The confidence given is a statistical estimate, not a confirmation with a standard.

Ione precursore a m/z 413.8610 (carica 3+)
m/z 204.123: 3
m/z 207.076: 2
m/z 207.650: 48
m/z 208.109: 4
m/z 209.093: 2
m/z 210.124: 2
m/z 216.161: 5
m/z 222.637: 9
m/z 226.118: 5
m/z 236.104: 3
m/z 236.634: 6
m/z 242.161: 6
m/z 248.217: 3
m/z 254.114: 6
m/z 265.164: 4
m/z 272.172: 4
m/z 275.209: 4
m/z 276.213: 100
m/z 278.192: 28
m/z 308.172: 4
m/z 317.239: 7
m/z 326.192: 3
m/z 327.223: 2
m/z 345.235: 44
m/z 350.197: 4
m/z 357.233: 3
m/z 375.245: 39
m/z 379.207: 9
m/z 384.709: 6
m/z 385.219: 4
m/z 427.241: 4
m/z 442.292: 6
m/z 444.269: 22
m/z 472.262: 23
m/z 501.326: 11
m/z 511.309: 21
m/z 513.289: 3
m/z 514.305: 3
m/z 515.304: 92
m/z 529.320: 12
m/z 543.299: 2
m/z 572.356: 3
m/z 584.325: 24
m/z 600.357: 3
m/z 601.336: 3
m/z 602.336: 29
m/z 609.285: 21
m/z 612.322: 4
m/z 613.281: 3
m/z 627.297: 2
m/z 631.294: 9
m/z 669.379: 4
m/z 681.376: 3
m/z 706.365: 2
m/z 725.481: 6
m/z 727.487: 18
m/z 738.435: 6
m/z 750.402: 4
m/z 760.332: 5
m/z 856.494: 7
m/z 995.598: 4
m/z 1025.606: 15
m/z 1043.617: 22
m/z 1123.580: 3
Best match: R[Label:13C(6)]LS[Phospho]PSAS[Phospho]PPR[Label:13C(6)]
Est. probability: 0.99
Molecular formula: C33[13C]12H80N16O20P2; Calculated mass: 1238.5613 Da; Explained intensity: 55%; Backbone bonds with an ion: 4 of 9; Neutral mass: 1238.561 Da; Order taken from the database: R1-L2, S3-S5, A6-S7, P9-R10
Peak annotations:
222.64	y4-H3PO4(2+)
248.22	a2
265.16	b5-H3PO4(2+)
276.21	b2
278.19	y2
345.24	b3-H3PO4
350.20	y7-H3PO4(2+)
357.23	y3-H2O
375.25	y3
442.29	b4-H3PO4
444.27	y4-H3PO4
515.30	y5-H3PO4
529.32	b5-H3PO4
600.36	b6-H3PO4
602.34	y6-H3PO4
609.29	b5-H2O
613.28	y5
627.30	b5

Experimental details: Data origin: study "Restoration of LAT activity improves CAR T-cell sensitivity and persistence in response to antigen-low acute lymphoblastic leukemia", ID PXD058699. Taxonomy: Homo sapiens. Digestion protease: trypsin. MS/MS acquired on Q Exactive HF-X. Fragment m/z values are singly charged equivalents where a charge could be assigned, and as recorded otherwise.